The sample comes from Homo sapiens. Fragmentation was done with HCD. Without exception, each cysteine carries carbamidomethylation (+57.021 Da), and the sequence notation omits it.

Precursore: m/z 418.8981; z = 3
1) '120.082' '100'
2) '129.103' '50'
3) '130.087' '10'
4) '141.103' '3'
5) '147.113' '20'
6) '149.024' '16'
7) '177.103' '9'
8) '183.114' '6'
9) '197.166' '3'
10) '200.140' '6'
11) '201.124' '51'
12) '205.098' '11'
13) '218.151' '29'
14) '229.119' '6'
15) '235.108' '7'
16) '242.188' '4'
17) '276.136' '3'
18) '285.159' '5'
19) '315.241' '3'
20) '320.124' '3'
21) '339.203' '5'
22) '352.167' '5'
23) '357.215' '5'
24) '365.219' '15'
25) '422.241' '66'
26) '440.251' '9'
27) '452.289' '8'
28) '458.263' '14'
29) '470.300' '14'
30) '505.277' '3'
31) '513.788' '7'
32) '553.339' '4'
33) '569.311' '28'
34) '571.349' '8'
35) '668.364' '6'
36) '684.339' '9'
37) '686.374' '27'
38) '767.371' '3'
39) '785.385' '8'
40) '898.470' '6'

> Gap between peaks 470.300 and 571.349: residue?
The gap is 101.049, which matches threonine (T), residue mass 101.048.

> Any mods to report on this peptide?
Yes, the peptide is modified: deamidation on N1.

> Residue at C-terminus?
Residue: lysine (K).

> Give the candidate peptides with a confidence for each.
N(deam)LKLTDFGFAK
Certainty: 99%

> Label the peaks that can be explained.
{"imm(F)": 120.082, "y4": 422.241, "a2": 201.124, "y1-H2O": 129.103, "y2": 218.151, "y5": 569.311, "b6": 686.374, "y1": 147.113, "y3": 365.219, "b4": 470.300, "internal KLTD": 458.263, "internal FG": 205.098, "y1-NH3": 130.087, "internal FG-CO": 177.103, "y6": 684.339, "b5": 571.349, "y7": 785.385, "b4-H2O": 452.289, "y9 2+": 513.788, "y3 2+": 183.114, "y8": 898.470, "b6-H2O": 668.364, "b2": 229.119, "y2-H2O": 200.140, "internal FGF": 352.167, "y5 2+": 285.159, "b3": 357.215, "b3-H2O": 339.203, "b5-H2O": 553.339, "internal LK": 242.188, "y9-NH3 2+": 505.277, "internal DFG": 320.124, "internal GFA": 276.136, "y7-H2O": 767.371}

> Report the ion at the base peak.
Ion imm(F) is the peak at m/z 120.082: the immonium ion of phenylalanine.

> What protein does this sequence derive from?
Testis-specific serine/threonine-protein kinase 3 (TSSK3, Q96PN8), residues 146 to 156.